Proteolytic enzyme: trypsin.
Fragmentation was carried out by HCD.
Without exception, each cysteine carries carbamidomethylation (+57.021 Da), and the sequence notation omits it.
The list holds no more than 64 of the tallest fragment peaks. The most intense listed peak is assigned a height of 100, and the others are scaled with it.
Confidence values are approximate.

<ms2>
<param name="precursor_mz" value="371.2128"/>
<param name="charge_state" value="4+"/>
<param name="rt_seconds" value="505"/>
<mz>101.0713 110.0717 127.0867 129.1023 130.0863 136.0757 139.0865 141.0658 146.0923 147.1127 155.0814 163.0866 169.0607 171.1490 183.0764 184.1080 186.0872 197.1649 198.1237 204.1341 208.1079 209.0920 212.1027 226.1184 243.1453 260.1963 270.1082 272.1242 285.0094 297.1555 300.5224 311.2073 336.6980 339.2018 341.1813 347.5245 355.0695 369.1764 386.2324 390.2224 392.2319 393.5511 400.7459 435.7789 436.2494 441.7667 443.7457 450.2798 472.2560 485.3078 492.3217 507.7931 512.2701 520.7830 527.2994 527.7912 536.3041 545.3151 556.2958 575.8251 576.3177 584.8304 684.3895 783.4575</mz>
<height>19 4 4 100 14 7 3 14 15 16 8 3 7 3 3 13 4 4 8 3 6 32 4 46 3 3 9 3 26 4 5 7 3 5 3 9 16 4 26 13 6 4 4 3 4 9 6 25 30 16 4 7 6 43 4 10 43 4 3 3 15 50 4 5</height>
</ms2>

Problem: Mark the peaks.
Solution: {"y1 +K": 147.11, "y2 +G": 204.13, "y5 +ARN": 545.32, "y7++ +VR": 400.75, "y8++ +V": 450.28, "y8+++": 300.52, "y9++ +D": 507.79, "y10++ +G": 536.30, "y11++ +P": 584.83, "y11+++": 390.22, "b2 +AN": 186.09, "y1-H2O": 129.10, "y1-NH3": 130.09, "y6-NH3": 684.39, "y7-NH3": 783.46, "y7-NH3++": 392.23, "y8-NH3++": 441.77, "y10-H2O++": 527.30, "y10-NH3++": 527.79, "y11-H2O++": 575.83, "y11-NH3++": 576.32, "b2-NH3": 169.06, "b3-NH3": 297.16, "b5-NH3++": 226.12, "internal PGD": 270.11, "internal GDV": 272.12, "internal PGDV": 369.18}

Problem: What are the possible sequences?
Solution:
- ANKPGDVVRARNGK (99%)

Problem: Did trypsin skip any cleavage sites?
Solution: After R9 and R11; 2 in total.